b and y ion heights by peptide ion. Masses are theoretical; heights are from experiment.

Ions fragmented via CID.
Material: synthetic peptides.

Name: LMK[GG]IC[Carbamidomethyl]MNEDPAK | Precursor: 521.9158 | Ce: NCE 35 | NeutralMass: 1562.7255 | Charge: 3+
m/z,RelativeIntensity %,Annotation
218.1499,3,y2
244.1385,1,b3^2+
245.1318,12,b2
300.6805,2,b4^2+
315.2027,20,y3
337.1612,3,y6^2+
380.6959,12,b5^2+
402.6815,8,y7^2+
430.2296,14,y4
446.2161,11,b6^2+
482.6968,22,y8^2+
487.2697,10,b3
503.2375,19,b7^2+
539.2388,15,y9^2+
559.2722,19,y5
567.7589,5,b8^2+
600.3538,13,b4
625.2723,19,b9^2+
660.3077,100,y10^2+
673.3151,29,y6
673.7987,11,b10^2+
709.3173,5,b11^2+
725.8280,27,y11^2+
760.3844,9,b5
804.3557,16,y7
891.4249,2,b6
964.3863,2,y8
1005.4678,2,b7
END

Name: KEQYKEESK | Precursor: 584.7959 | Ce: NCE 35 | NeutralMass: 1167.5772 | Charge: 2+
m/z,RelativeIntensity %,Annotation
234.1448,2,y2
246.6187,5,y4^2+
258.1448,99,b2
275.1370,8,b4^2+
310.6661,6,y5^2+
339.1845,15,b5^2+
363.1874,11,y3
386.2034,100,b3
392.1978,2,y6^2+
403.7058,2,b6^2+
456.2271,32,y7^2+
468.2271,20,b7^2+
492.2300,20,y4
511.7431,20,b8^2+
520.7484,29,y8^2+
549.2667,21,b4
620.3250,11,y5
677.3617,6,b5
783.3883,41,y6
806.4043,2,b6
911.4469,79,y7
935.4469,2,b7
1022.4789,96,b8
1040.4895,47,y8
END

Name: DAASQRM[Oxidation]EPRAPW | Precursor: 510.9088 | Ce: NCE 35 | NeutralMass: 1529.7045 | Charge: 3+
m/z,RelativeIntensity %,Annotation
187.0713,9,b2
205.0972,10,y1
258.1085,6,b3
302.1499,3,y2
313.6741,4,y5^2+
315.1537,1,b6^2+
345.1405,3,b4
378.1954,1,y6^2+
388.6714,2,b7^2+
453.1927,15,b8^2+
473.1991,8,b5
501.7191,46,b9^2+
529.7637,7,y8^2+
579.7697,6,b10^2+
593.7929,14,y9^2+
615.2882,16,b11^2+
626.3409,17,y5
629.3002,12,b6
637.3090,61,y10^2+
663.8146,93,b12^2+
672.8275,100,y11^2+
755.3835,2,y6
905.3782,1,b8
END

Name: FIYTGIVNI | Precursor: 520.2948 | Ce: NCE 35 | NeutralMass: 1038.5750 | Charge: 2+
m/z,RelativeIntensity %,Annotation
246.1448,14,y2
345.2133,57,y3
424.2231,14,b3
695.3763,100,b6
794.4447,43,b7
908.4876,14,b8
END

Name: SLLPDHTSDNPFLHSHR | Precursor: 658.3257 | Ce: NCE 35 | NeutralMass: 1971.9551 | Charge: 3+
m/z,RelativeIntensity %,Annotation
201.1234,4,b2
268.6380,1,y4^2+
314.2074,4,b3
399.2099,5,y3
447.2407,4,y7^2+
483.7300,4,b9^2+
504.2621,27,y8^2+
526.2871,1,b5
536.2688,10,y4
589.2778,2,b11^2+
605.2916,2,y10^2+
649.3528,18,y5
719.3541,1,b13^2+
724.3449,8,y12^2+
781.8584,4,y13^2+
787.8835,1,b14^2+
796.4213,2,y6
830.3848,100,y14^2+
831.3995,18,b15^2+
886.9268,17,y15^2+
893.4741,1,y7
899.9290,4,b16^2+
966.4527,10,b9
1007.5170,2,y8
1080.4956,3,b10
END

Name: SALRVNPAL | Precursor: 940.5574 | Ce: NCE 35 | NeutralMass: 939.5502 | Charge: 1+
m/z,RelativeIntensity %,Annotation
272.1605,4,b3
300.1918,11,y3
414.2347,17,y4
428.2616,63,b4
513.3031,1,y5
527.3300,16,b5
641.3729,87,b6
669.4042,11,y6
738.4257,7,b7
782.4883,11,y7
809.4628,100,b8
853.5254,6,y8
END

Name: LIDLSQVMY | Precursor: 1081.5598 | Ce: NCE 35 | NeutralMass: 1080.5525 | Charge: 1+
m/z,RelativeIntensity %,Annotation
342.2024,3,b3
412.1901,2,y3
455.2864,4,b4
540.2487,3,y4
542.3184,4,b5
627.2807,4,y5
670.3770,15,b6
740.3647,3,y6
769.4454,100,b7
855.3917,7,y7
900.4859,74,b8
END

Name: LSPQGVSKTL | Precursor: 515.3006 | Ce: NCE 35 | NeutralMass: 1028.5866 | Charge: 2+
m/z,RelativeIntensity %,Annotation
201.1234,3,b2
233.1496,6,y2
361.2445,1,y3
415.2425,100,y8^2+
426.2347,2,b4
448.2766,6,y4
449.7533,8,b9^2+
458.7585,5,y9^2+
547.3450,1,y5
582.3246,6,b6
604.3665,6,y6
797.4516,4,b8
829.4778,9,y8
898.4993,2,b9
END

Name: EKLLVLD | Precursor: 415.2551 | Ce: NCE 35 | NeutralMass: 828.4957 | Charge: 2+
m/z,RelativeIntensity %,Annotation
134.0448,50,y1
247.1288,100,y2
346.1973,58,y3
348.7364,8,b6^2+
371.2289,46,b3
459.2813,8,y4
484.3130,12,b4
572.3654,21,y5
583.3813,21,b5
696.4655,17,b6
END

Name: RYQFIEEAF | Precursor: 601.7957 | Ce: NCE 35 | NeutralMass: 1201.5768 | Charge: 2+
m/z,RelativeIntensity %,Annotation
237.1234,6,y2
320.1717,2,b2
366.1660,3,y3
419.2163,2,b6^2+
448.2303,3,b3
483.7376,23,b7^2+
495.2086,12,y4
519.2562,100,b8^2+
595.2987,2,b4
708.3828,18,b5
755.3610,2,y6
837.4254,9,b6
966.4680,13,b7
1037.5051,22,b8
END

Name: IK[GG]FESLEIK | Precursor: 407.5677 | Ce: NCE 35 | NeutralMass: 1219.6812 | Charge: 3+
m/z,RelativeIntensity %,Annotation
130.6021,10,y2^2+
147.1128,73,y1
178.6183,2,b2^2+
195.1234,1,y3^2+
251.6654,10,y4^2+
252.1525,5,b3^2+
260.1969,32,y2
295.1814,31,y5^2+
316.6738,38,b4^2+
356.2292,19,b2
359.7027,27,y6^2+
389.2395,100,y3
416.7318,14,b6^2+
433.2369,41,y7^2+
481.2531,17,b7^2+
502.3235,24,y4
503.2976,10,b3
554.3058,27,y8^2+
589.3555,60,y5
632.3402,11,b4
718.3981,4,y6
719.3723,14,b5
832.4564,3,b6
865.4666,3,y7
END

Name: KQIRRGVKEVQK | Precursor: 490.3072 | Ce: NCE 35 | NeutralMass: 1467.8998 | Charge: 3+
m/z,RelativeIntensity %,Annotation
275.1714,2,y2
341.7272,3,b5^2+
374.2398,3,y3
394.2372,5,y7^2+
472.2878,25,y8^2+
548.3409,8,b9^2+
597.8751,11,b10^2+
606.8804,10,y10^2+
661.9044,100,b11^2+
670.9097,25,y11^2+
END

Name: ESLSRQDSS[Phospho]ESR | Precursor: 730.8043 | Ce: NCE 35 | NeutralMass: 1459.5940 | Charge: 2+
m/z,RelativeIntensity %,Annotation
262.1510,56,y2
391.1936,32,y3
444.6584,1,y7^2+
522.7089,2,y8^2+
558.1920,9,y4
566.2250,6,y9^2+
573.2991,15,b5
600.2324,1,b10^2+
622.7670,17,y10^2+
645.2239,41,y5
701.3577,14,b6
760.2509,14,y6
816.3846,100,b7
903.4166,2,b8
1199.4576,7,b10
1286.4896,1,b11
END